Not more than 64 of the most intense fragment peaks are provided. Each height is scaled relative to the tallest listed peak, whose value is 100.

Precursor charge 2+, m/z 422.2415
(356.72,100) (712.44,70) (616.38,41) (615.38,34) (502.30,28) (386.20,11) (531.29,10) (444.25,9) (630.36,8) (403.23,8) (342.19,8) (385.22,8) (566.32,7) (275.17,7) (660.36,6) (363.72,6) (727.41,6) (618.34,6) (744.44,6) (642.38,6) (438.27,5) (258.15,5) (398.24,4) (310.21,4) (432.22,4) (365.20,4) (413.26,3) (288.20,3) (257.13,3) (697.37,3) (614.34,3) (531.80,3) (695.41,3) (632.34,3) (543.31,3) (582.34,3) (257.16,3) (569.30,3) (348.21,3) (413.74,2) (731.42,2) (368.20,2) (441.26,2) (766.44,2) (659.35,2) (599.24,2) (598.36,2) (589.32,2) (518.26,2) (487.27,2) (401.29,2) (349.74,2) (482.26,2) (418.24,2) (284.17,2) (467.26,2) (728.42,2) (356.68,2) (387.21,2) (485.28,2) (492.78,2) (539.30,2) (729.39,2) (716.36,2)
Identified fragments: int. QQ (257.13), y2-H2O (257.16), y2-NH3 (258.15), y2 (275.17), int. PLV (310.21), b3 (342.19), y6-NH3(2+) (348.21), y6(2+) (356.72), y3-H2O (385.22), y3-NH3 (386.20), y3 (403.23), int. PLVQ (438.27), b4 (441.26), y4 (502.30), y5-NH3 (598.36), y5 (615.38), y6-NH3 (695.41), b6 (697.37), y6 (712.44)
Possible peptides:
- MPLVQQK	99%
Modified residues: none
Molecular formula: C37H66N10O10S
Calculated mass: 842.4684 Da
Bond coverage: 6 of 6
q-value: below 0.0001
Source protein: DnaK family protein (MXAN_3474, Q1D6Q3)
Precursor neutral mass: 842.468 Da

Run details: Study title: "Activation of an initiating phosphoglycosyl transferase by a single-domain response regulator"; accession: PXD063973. The sample is from Myxococcus xanthus DK 1622. The sample: strain: DK1622 background; material: cells. Cleavage enzyme: trypsin. Spectra from Orbitrap Exploris 480, fragmentation method HCD.